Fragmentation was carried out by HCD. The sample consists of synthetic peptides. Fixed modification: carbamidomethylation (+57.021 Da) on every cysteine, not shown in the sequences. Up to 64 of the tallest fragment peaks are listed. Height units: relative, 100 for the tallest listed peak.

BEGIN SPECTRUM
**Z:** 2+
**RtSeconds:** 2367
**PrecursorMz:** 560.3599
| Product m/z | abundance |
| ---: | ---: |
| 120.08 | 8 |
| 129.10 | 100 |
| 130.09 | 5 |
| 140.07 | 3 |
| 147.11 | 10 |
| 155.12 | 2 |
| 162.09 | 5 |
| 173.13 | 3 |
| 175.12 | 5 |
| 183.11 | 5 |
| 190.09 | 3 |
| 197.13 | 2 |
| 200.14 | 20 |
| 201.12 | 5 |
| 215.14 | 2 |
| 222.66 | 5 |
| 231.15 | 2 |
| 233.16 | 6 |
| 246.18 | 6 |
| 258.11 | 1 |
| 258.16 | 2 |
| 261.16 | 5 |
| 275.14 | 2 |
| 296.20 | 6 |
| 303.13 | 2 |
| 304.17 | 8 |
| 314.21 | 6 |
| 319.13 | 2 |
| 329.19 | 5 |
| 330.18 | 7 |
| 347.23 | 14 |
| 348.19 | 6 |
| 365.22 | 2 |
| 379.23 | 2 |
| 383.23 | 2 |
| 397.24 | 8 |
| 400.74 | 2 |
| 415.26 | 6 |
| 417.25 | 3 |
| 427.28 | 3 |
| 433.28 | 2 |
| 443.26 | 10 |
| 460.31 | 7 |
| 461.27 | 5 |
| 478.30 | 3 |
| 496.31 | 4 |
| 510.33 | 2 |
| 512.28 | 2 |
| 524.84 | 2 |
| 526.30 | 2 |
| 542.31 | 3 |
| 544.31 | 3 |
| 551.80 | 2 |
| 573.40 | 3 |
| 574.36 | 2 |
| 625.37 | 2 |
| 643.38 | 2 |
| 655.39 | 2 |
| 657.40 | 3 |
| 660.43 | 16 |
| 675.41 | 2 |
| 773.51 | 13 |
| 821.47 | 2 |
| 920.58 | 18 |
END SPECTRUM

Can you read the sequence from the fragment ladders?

The precursor m/z of 560.3599 at charge 2+ translates to a neutral mass of 1118.705 Da.

y ladder, starting at 19.018 for water plus a proton, read from the C-terminus:
y1 147.11: +128.09 = K
y2 246.18: +99.07 = V
y3 347.23: +101.05 = T
y4 460.31: +113.08 = L/I
y5 573.40: +113.09 = L/I
y6 660.43: +87.03 = S
y7 773.51: +113.08 = L/I
y8 920.58: +147.07 = F
Subtract the last y ion from the whole peptide (MH+): 199.13 = a mass that would fit A + K

These singly charged ions give only part of the sequence: [199.13]FLSLLTVK. L is written for L/I.

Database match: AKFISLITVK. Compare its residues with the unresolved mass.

199.13 = AK (calculated 199.132)
The whole peptide comes to 1118.706 Da, against 1118.705 measured.

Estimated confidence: 0.99
Annotated peaks: y1-H2O at 129.10 | b2 at 200.14 | y8 at 920.58 | y6 at 660.43 | y3 at 347.23 | y7 at 773.51 | y1 at 147.11 | b4-NH3 at 443.26 | F immonium at 120.08 | y4 at 460.31 | b3-NH3 at 330.18 | int. FIS at 348.19 | int. ISL at 314.21 | int. ISL-H2O at 296.20 | y2 at 246.18 | b3-H2O at 329.19 | y1-NH3 at 130.09 | b2-NH3 at 183.11 | y5 at 573.40 | b9-H2O²⁺ at 478.30 | y9²⁺ at 524.84 | b6-NH3 at 643.38